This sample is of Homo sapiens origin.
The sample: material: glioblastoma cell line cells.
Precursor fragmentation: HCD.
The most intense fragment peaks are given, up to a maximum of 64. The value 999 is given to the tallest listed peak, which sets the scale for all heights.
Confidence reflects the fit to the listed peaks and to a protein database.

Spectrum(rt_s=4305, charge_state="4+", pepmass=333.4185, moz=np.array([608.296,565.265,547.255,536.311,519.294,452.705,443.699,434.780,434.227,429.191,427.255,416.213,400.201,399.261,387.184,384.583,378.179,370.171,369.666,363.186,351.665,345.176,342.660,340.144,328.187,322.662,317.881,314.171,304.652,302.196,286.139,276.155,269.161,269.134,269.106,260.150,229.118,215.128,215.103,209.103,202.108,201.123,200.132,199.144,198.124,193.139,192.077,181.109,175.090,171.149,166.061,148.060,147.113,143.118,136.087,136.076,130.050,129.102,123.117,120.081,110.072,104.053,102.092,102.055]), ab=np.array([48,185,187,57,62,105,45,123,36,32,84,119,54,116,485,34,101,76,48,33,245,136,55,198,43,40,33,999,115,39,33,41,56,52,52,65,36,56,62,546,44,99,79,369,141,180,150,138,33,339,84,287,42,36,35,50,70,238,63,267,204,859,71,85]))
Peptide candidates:
1. VVDLMAHMASKE, firm, 99%
Modified residues: none
Elemental formula: C56H95N15O18S2
Calculated monoisotopic mass: 1329.6421 Da
Matched intensity: 70%
Bond coverage: 10 of 11
Source protein: Glyceraldehyde-3-phosphate dehydrogenase (GAPDH, P04406)
Residues: 324-335
Peak annotations: b(3)+ at 314.17; imm M at 104.05; y(4)-NH3++ at 209.10; y(7)++ at 387.18; b(2)+ at 199.14; a(2)+ at 171.15; y(1)+ at 148.06; y(6)++ at 351.67; imm H at 110.07; int. MAH at 340.14; y(5)-H2O+ at 547.26; y(5)+ at 565.27; y(3)-H2O+ at 345.18; y(4)-H2O+ at 416.21; a(4)+ at 399.26; y(8)++ at 452.71; y(10)+++ at 378.18; int. DL-CO at 201.12; imm E at 102.06; b(4)+ at 427.26; y(1)-H2O+ at 130.05; int. VD at 215.10; y(6)-H2O++ at 342.66; int. HM at 269.11; y(8)-H2O++ at 443.70; int. VDL at 328.19; y(2)+ at 276.16; int. DL at 229.12; y(4)+ at 434.23; y(3)+ at 363.19